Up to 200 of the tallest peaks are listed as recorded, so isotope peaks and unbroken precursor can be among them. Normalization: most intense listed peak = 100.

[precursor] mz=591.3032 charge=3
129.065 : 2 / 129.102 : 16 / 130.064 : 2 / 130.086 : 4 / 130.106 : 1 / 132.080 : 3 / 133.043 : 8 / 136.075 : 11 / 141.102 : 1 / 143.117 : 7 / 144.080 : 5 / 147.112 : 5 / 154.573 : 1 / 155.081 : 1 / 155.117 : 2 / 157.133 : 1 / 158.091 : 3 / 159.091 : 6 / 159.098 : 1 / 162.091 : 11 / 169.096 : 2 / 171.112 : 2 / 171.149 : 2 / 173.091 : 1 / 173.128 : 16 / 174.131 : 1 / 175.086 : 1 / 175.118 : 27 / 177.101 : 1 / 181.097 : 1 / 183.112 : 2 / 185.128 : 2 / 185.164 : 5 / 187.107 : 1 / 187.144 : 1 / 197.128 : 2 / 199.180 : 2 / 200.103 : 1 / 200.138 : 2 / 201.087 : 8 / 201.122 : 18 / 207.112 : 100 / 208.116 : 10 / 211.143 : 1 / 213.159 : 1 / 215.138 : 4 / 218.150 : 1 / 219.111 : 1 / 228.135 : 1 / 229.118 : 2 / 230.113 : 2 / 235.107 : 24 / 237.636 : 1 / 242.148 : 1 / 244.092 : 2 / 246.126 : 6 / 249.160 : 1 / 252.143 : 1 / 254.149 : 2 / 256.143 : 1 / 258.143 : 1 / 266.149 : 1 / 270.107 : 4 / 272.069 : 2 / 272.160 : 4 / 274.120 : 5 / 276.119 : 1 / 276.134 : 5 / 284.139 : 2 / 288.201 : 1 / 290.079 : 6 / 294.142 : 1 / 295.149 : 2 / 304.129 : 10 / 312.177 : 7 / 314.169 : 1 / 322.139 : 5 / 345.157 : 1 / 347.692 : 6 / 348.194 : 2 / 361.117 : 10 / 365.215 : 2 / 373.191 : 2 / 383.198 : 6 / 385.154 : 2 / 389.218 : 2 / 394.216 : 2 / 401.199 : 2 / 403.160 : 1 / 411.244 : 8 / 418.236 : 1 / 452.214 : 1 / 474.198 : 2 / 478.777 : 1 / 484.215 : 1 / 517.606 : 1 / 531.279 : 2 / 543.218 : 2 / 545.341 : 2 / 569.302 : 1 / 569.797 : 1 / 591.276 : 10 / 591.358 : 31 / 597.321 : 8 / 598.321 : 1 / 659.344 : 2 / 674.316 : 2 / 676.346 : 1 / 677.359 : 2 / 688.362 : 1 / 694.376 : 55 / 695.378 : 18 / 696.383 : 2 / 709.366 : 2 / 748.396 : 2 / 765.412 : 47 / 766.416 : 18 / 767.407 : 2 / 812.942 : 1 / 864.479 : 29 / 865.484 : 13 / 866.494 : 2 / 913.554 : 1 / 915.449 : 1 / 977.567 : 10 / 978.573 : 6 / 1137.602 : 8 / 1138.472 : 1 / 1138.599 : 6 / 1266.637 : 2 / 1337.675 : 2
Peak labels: 175.118 = y1 | 312.177 = y2 | 411.244 = y3 | 597.321 = y4 | 694.376 = y5 | 347.692 = y5++ | 765.412 = y6 | 864.479 = y7 | 977.567 = y8 | 1137.602 = y9 | 569.302 = y9++ | 1266.637 = y10 | 1337.675 = y11 | 235.107 = b2 | 322.139 = b3 | 158.091 = y1-NH3 | 295.149 = y2-NH3 | 394.216 = y3-NH3 | 304.129 = b3-H2O | 207.112 = a2 | 294.142 = a3 | 141.102 = int AP-CO | 143.117 = int VA-CO | 157.133 = int LA-CO | 169.096 = int AP | 171.112 = int VA | 173.091 = int AE-CO | 173.128 = int SL-CO | 183.112 = int SL-H2O | 185.128 = int LA | 185.164 = int LV-CO | 201.087 = int AE | 201.122 = int SL | 213.159 = int LV | 246.126 = int C(+57.02)L-CO | 254.149 = int SLA-H2O | 256.143 = int PW-CO | 272.069 = int EC(+57.02)-H2O | 272.160 = int SLA | 274.120 = int C(+57.02)L | 284.139 = int PW | 290.079 = int EC(+57.02) | 314.169 = int LAE | 361.117 = int AEC(+57.02) | 373.191 = int C(+57.02)LV | 385.154 = int EC(+57.02)L-H2O | 401.199 = int SLAE | 403.160 = int EC(+57.02)L | 474.198 = int LAEC(+57.02) | 133.043 = imm(C(cam)) | 159.091 = imm(W) | 174.131 = int SL-CO M+1 | 208.116 = a2 M+1 | 348.194 = y5++ M+1 | 598.321 = y4 M+1 | 695.378 = y5 M+1 | 696.383 = y5 M+2 | 766.416 = y6 M+1 | 865.484 = y7 M+1 | 866.494 = y7 M+2 | 978.573 = y8 M+1 | 1138.599 = y9 M+1
Proposed peptide: SFSLAEC(+57.02)LVAPWVHR
Chance of being right: 99%
Elemental formula: C81H122N22O21S
Calculated monoisotopic mass: 1770.8876 Da
From protein: GST C-terminal domain-containing protein (PTTT1_LOCUS2830, A0A8J9SUZ3)
Position in protein: 118-132
Residues the ladder does not order: S1-F2

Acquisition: Sampled organism(s): Phaeodactylum tricornutum. Recorded for this sample: material: cells. The proteins had been digested by trypsin. Measurements were performed with Q Exactive Plus as the instrument.